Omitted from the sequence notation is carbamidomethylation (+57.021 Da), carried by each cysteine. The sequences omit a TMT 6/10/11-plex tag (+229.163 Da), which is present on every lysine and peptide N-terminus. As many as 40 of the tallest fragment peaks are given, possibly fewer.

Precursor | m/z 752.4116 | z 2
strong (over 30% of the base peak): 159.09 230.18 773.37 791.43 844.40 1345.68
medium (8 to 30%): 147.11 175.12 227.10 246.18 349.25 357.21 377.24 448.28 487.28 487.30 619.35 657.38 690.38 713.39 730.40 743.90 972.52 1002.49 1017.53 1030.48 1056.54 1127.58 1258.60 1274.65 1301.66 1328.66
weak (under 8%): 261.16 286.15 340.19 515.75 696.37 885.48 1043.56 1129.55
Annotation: 175.12 = y_1 +R, 487.30 = y_4 +LAQ, 713.39 = y_6 +PE, 885.48 = y_8 +AT, 1056.54 = y_10 +GN, 1127.58 = y_11 +A, 377.24 = b_1 +F, 448.28 = b_2 +A, 619.35 = b_4 +GN, 690.38 = b_5 +A, 791.43 = b_6 +T, 1017.53 = b_8 +PE, 286.15 = y_2-17, 696.37 = y_6-17, 349.25 = a_1, 743.90 = precursor-17^2, 340.19 = int(PEL)
Putative IDs:
1. FAGNATPELAQR, probability 99%
PTMs: only the fixed ones
Chemical formula: C63[13C]4H107N18[15N]O20
Matched intensity: 35%
Backbone bonds with an ion: 7 of 11
Protein's organism: Escherichia coli
Neutral mass: 1502.809 Da
Residues the ladder does not order: G3-N4, P7-E8, L9-Q11

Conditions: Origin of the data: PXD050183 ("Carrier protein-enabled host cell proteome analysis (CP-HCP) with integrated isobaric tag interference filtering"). Sample organism: Escherichia coli. The proteins underwent trypsin digestion. Mass spectrometer: Orbitrap Fusion. Fragmentation method: HCD.